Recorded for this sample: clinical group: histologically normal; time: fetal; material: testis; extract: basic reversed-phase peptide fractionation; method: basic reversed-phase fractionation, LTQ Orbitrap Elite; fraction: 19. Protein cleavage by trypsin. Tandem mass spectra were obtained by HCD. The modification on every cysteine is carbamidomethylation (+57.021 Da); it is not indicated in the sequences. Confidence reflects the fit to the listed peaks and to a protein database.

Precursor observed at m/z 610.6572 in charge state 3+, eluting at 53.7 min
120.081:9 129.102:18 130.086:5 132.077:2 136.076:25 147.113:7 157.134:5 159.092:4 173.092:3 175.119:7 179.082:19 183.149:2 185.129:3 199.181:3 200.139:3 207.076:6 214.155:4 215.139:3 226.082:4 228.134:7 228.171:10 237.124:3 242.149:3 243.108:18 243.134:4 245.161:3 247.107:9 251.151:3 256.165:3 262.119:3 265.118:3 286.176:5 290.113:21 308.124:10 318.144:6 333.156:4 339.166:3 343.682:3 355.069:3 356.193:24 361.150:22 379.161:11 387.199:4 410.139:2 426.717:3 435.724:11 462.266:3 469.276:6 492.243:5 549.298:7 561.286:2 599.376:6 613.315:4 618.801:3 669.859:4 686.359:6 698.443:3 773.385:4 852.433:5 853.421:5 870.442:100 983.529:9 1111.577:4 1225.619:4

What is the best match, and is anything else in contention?
[Carbamyl]-YTAILNQIPSHSSSIR
Certainty: 99%

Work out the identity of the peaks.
{"136.076": "imm. Y", "157.134": "internal AI-CO", "173.092": "internal TA", "175.119": "y1", "179.082": "a1", "185.129": "internal AI", "200.139": "internal LN-CO", "207.076": "b1", "214.155": "internal QI-CO", "228.134": "internal LN", "242.149": "internal QI", "243.108": "internal NQ", "286.176": "internal TAI", "290.113": "b2-H2O", "308.124": "b2", "343.682": "y6(2+)", "356.193": "internal LNQ", "361.150": "b3-H2O", "379.161": "b3", "387.199": "y7(2+)", "426.717": "y8-H2O(2+)", "435.724": "y8(2+)", "462.266": "y4", "469.276": "internal ILNQ", "492.243": "b4", "549.298": "y5", "613.315": "y11(2+)", "669.859": "y12(2+)", "686.359": "y6", "773.385": "y7", "852.433": "y8-H2O", "853.421": "y8-NH3", "870.442": "y8", "983.529": "y9", "1111.577": "y10", "1225.619": "y11"}